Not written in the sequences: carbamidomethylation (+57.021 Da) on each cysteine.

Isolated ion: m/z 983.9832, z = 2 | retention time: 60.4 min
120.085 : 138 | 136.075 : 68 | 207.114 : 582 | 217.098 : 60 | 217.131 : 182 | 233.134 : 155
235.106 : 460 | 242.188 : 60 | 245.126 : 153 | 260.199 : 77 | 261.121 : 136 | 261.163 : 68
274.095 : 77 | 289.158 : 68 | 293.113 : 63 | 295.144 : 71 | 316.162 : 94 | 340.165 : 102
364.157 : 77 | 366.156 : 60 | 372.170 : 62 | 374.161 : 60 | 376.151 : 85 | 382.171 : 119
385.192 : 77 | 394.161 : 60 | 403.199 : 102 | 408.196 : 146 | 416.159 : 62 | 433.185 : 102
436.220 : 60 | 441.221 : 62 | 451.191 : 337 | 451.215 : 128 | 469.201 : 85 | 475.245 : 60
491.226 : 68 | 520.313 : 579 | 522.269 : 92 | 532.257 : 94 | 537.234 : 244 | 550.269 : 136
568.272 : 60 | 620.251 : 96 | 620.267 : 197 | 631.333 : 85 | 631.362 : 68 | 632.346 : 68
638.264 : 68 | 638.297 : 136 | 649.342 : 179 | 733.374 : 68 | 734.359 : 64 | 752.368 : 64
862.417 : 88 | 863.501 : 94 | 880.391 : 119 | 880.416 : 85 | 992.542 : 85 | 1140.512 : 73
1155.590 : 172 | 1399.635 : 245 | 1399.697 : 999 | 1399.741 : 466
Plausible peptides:
1. SFFSVPFYETIEPYLK - confident
Mods: none; Molecular formula: C98H135N17O26; Mass error: -12.5 ppm; Matched intensity: 57%; Taxon: Helicobacter pylori
Ion assignments:
120.085 : 138 [unknown] | 136.075 : 68 [immonium Y] | 207.114 : 582 [a2] | 217.098 : 60 [b2-H2O] | 217.131 : 182 [int(PF-CO)] | 233.134 : 155 [unknown]
235.106 : 460 [b2] | 242.188 : 60 [unknown] | 245.126 : 153 [int(PF)] | 260.199 : 77 [y2] | 261.121 : 136 [int(PY)] | 261.163 : 68 [unknown]
274.095 : 77 [unknown] | 289.158 : 68 [unknown] | 293.113 : 63 [int(YE)] | 295.144 : 71 [int(FF)] | 316.162 : 94 [unknown] | 340.165 : 102 [unknown]
364.157 : 77 [b3-H2O] | 366.156 : 60 [unknown] | 372.170 : 62 [unknown] | 374.161 : 60 [unknown] | 376.151 : 85 [int(YET-H2O)] | 382.171 : 119 [b3]
385.192 : 77 [unknown] | 394.161 : 60 [int(YET)] | 403.199 : 102 [unknown] | 408.196 : 146 [unknown] | 416.159 : 62 [unknown] | 433.185 : 102 [unknown]
436.220 : 60 [unknown] | 441.221 : 62 [unknown] | 451.191 : 337 [b4-H2O] | 451.215 : 128 [unknown] | 469.201 : 85 [b4] | 475.245 : 60 [unknown]
491.226 : 68 [unknown] | 520.313 : 579 [y4] | 522.269 : 92 [unknown] | 532.257 : 94 [unknown] | 537.234 : 244 [int(PFYE)] | 550.269 : 136 [b5-H2O]
568.272 : 60 [b5] | 620.251 : 96 [unknown] | 620.267 : 197 [unknown] | 631.333 : 85 [y5-H2O] | 631.362 : 68 [unknown] | 632.346 : 68 [unknown]
638.264 : 68 [unknown] | 638.297 : 136 [unknown] | 649.342 : 179 [y5] | 733.374 : 68 [unknown] | 734.359 : 64 [unknown] | 752.368 : 64 [unknown]
862.417 : 88 [unknown] | 863.501 : 94 [y7] | 880.391 : 119 [unknown] | 880.416 : 85 [unknown] | 992.542 : 85 [y8] | 1140.512 : 73 [unknown]
1155.590 : 172 [y9] | 1399.635 : 245 [unknown] | 1399.697 : 999 [y11] | 1399.741 : 466 [unknown]

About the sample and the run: Sample details: organism: Helicobacter pylori. Digestion enzyme: trypsin.